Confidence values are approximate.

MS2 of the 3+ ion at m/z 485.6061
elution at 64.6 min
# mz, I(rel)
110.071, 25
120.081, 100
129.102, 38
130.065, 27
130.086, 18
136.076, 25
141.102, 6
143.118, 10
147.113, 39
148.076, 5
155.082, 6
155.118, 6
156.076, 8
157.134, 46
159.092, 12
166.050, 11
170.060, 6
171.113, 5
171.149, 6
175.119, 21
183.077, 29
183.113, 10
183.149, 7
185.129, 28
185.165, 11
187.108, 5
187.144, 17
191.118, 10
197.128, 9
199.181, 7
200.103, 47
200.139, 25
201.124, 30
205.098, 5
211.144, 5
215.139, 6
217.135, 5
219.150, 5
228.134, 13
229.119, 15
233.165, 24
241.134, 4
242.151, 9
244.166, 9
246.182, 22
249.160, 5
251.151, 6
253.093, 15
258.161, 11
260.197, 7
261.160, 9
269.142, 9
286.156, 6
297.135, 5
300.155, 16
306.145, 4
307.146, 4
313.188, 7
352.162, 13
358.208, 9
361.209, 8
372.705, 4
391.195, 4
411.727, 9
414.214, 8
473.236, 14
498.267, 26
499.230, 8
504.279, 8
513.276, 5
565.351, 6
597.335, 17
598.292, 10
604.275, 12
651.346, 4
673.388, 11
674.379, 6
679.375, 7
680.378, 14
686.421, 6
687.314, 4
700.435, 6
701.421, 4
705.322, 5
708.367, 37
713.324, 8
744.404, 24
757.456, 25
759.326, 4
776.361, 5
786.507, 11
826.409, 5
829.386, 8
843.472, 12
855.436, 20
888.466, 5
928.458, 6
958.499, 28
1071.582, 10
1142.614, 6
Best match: AQLALDVFVHDVK
Confidence: near certain
Runners-up: none found
Mods: none
Formula: C67H107N17O19
From protein: Acetate kinase (ackA, A0A857DHN5)
Location: 298-310
Order taken from the database: A1-Q2
What each peak is: [(110.071, "imm. H"), (120.081, "imm. F"), (129.102, "y1-18"), (130.086, "y1-17"), (147.113, "y1"), (183.077, "b2-17"), (200.103, "b2"), (246.182, "y2"), (300.155, "ALD internal"), (313.188, "b3"), (352.162, "VHD internal"), (361.209, "y3"), (372.705, "y6^2"), (498.267, "y4"), (499.230, "FVHD internal"), (597.335, "y5"), (744.404, "y6"), (843.472, "y7"), (958.499, "y8"), (1071.582, "y9"), (1142.614, "y10")]
Likely also present: LFGFITDR, 2+, precursor 484.76. Ions: y1 175.119, b2 261.160, y3 391.195, y4 504.279, y5 651.346, y6 708.367, y7 855.436

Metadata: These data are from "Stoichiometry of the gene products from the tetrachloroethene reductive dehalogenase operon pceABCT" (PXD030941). The material is from Dehalobacter restrictus. Protease for the digest: trypsin. These are HCD spectra acquired on Orbitrap Exploris 480.